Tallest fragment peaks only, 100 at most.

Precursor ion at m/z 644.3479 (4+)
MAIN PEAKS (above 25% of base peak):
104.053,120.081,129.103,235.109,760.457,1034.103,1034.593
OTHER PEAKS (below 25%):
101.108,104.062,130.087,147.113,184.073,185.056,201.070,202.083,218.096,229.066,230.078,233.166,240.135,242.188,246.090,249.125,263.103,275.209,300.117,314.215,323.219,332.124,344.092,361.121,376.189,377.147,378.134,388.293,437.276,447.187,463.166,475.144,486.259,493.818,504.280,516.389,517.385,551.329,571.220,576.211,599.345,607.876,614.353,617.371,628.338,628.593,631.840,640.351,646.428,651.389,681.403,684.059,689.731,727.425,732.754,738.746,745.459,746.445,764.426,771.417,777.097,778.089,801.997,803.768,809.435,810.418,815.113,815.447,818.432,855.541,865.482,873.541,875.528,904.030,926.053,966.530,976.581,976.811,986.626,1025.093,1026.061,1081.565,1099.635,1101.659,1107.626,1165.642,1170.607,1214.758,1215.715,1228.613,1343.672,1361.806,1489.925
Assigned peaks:
| m/z | ion |
|---|---|
| 101.108 | immonium K |
| 104.053 | immonium M |
| 120.081 | immonium F |
| 129.103 | y(1)-H2O |
| 130.087 | y(1)-NH3 |
| 147.113 | y(1) |
| 202.083 | internal-ND-CO |
| 218.096 | a(2) |
| 229.066 | b(2)-NH3 |
| 230.078 | internal-ND |
| 235.109 | internal-DF-CO |
| 242.188 | internal-IK |
| 246.090 | b(2) |
| 249.125 | internal-TF |
| 263.103 | internal-DF |
| 275.209 | y(2) |
| 314.215 | y(5)-H2O^2+ |
| 323.219 | y(5)^2+ |
| 344.092 | b(3)-NH3 |
| 361.121 | b(3) |
| 376.189 | internal-FLD |
| 377.147 | internal-NDF |
| 378.134 | internal-DFD |
| 388.293 | y(3) |
| 437.276 | y(7)^2+ |
| 486.259 | internal-LDEK |
| 493.818 | y(8)^2+ |
| 504.280 | internal-KFLD |
| 516.389 | y(4) |
| 551.329 | y(9)^2+ |
| 607.876 | y(10)^2+ |
| 651.389 | y(16)^3+ |
| 681.403 | y(11)^2+ |
| 689.731 | y(17)^3+ |
| 738.746 | y(18)^3+ |
| 745.459 | y(12)^2+ |
| 760.457 | y(6) |
| 777.097 | y(19)^3+ |
| 801.997 | y(13)^2+ |
| 815.113 | y(20)^3+ |
| 815.447 | y(20)^3+ iso1 |
| 855.541 | y(7)-H2O |
| 873.541 | y(7) |
| 875.528 | y(14)^2+ |
| 926.053 | y(15)^2+ |
| 976.581 | y(16)^2+ |
| 986.626 | y(8) |
| 1025.093 | y(17)-H2O^2+ |
| 1034.103 | y(17)^2+ |
| 1101.659 | y(9) |
| 1107.626 | y(18)^2+ |
| 1361.806 | y(11) |
Peptide matches:
1) MNDFDTTFIKFLDILDEKLKK: high
Modified residues: none
Chemical formula: C119H188N26O35S
Precursor mass error: +6.7 ppm
Bonds covered: 20 of 20
Protein: thymine-DNA glycosylase (nth1, Q6LZT6)
Precursor neutral mass: 2573.362 Da
Order not shown by the fragments: none

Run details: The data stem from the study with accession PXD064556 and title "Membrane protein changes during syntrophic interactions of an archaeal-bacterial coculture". Organisms in this study: Nitratidesulfovibrio vulgaris str. Hildenborough and Methanococcus maripaludis S2. Digest: trypsin. Peptides were fragmented with HCD and the spectra were recorded on Orbitrap Exploris 480.